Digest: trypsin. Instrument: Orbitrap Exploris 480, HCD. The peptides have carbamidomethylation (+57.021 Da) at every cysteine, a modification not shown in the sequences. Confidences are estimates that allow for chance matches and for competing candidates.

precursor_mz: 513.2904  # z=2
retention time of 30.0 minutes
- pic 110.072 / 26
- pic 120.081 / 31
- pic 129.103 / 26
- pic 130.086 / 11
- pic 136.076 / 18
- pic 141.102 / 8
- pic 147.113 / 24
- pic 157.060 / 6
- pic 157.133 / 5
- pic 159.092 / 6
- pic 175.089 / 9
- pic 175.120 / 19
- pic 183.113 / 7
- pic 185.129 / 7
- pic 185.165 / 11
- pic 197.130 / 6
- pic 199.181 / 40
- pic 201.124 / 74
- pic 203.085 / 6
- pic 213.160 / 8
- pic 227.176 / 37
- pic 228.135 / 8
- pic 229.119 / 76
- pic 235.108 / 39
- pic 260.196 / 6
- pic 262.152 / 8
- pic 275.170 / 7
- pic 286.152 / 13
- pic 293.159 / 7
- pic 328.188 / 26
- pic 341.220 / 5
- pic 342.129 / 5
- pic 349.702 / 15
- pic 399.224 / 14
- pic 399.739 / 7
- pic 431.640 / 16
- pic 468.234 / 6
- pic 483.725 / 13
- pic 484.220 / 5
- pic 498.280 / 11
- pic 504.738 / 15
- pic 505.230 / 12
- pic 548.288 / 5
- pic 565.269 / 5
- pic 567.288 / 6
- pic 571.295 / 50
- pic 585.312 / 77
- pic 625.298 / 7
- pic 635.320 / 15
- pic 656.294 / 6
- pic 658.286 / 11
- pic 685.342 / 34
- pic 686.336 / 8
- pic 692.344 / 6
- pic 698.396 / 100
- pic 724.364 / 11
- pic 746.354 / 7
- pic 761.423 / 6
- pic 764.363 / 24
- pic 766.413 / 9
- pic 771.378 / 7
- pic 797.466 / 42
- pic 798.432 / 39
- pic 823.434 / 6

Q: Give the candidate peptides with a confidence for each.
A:
1. DLVLSVHSR	0.98

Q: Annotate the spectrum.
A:
110.07  H immonium
175.12  y1
185.17  internal-LV-CO
201.12  a2
213.16  internal-LV
229.12  b2
262.15  y2
293.16  y5^2
328.19  b3
349.70  y6^2
498.28  y4
585.31  y5
698.40  y6
797.47  y7
Further peaks fit a co-eluting peptide: DFESCLGAK [z=2] - y1 147.11, y3 275.17, y5 548.29, y6 635.32, y7 764.36